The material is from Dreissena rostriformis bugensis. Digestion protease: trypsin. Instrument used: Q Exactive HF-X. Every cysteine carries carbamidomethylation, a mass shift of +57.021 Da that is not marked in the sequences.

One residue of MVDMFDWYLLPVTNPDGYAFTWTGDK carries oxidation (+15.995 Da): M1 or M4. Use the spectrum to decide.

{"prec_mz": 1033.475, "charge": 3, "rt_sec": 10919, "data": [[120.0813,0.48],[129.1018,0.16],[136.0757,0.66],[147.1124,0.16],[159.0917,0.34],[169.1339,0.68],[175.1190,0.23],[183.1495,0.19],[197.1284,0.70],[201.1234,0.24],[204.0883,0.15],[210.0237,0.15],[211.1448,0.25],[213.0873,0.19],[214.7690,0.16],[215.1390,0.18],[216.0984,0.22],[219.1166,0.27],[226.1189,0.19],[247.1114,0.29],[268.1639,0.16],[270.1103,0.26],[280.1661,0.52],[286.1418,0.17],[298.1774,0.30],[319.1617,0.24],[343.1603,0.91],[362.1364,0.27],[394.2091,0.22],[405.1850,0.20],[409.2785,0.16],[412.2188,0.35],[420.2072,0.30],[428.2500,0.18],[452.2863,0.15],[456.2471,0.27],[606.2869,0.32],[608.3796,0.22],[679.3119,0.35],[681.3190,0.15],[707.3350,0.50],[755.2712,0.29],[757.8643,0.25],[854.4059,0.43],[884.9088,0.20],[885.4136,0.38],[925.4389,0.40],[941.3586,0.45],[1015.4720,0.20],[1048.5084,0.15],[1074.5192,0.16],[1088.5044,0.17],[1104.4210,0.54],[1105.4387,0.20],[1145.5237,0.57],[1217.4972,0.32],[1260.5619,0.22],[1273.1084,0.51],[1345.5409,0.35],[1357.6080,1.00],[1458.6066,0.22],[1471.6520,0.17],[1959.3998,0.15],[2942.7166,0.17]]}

Take b2+ at 247.1114 and b3+ at 362.1364: this evidence fits M1 and not M4. With the modification at M1, the peptide reads M(+15.99)VDMFDWYLLPVTNPDGYAFTWTGDK.

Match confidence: probable
Fragment annotation: 147.1124 -> y1+, 319.1617 -> y3+, 420.2072 -> y4+, 606.2869 -> y5+, 707.3350 -> y6+, 854.4059 -> y7+, 925.4389 -> y8+, 1088.5044 -> y9+, 1145.5237 -> y10+, 1260.5619 -> y11+, 1357.6080 -> y12+, 679.3119 -> y12++, 1471.6520 -> y13+, 884.9088 -> y16++, 247.1114 -> b2+, 362.1364 -> b3+, 755.2712 -> b6+, 941.3586 -> b7+, 1104.4210 -> b8+, 1217.4972 -> b9+, 129.1018 -> y1-H2O+, 219.1166 -> a2+, 169.1339 -> int. PV-CO, 183.1495 -> int. LP-CO, 197.1284 -> int. PV, 201.1234 -> int. VT, 211.1448 -> int. LP, 213.0873 -> int. PD, 216.0984 -> int. TN, 270.1103 -> int. PDG, 280.1661 -> int. PVT-H2O, 298.1774 -> int. PVT, 412.2188 -> int. PVTN, 120.0813 -> imm. F, 136.0757 -> imm. Y, 159.0917 -> imm. W, 885.4136 -> y16++ 13C